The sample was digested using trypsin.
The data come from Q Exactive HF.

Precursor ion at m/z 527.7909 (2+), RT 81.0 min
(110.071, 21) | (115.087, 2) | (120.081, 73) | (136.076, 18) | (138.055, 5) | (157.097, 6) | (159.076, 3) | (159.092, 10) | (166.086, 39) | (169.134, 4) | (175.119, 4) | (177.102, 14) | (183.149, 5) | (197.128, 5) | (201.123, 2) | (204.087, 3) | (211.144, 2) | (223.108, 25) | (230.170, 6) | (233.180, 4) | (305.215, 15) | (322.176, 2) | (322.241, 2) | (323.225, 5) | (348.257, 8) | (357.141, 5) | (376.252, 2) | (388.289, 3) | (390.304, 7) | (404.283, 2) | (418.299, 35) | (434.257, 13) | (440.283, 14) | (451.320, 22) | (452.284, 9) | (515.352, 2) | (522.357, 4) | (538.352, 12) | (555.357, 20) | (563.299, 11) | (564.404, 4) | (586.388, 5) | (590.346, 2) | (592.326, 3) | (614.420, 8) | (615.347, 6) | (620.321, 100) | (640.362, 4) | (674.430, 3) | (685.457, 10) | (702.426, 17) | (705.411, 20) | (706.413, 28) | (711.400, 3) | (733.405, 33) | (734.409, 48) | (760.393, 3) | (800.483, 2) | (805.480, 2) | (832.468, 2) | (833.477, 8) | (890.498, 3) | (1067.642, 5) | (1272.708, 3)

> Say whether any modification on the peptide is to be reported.
Yes. To report: a TMTpro tag on the N-terminus.

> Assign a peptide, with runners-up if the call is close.
[+304.2071]-EEGIVGF (prob. 0.98)

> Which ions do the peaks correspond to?
- 120.081: imm F
- 166.086: y1
- 223.108: y2
- 305.215: cleaved tag
- 322.176: y3
- 434.257: b1
- 563.299: b2
- 592.326: a3
- 620.321: b3
- 705.411: a4
- 733.405: b4
- 832.468: b5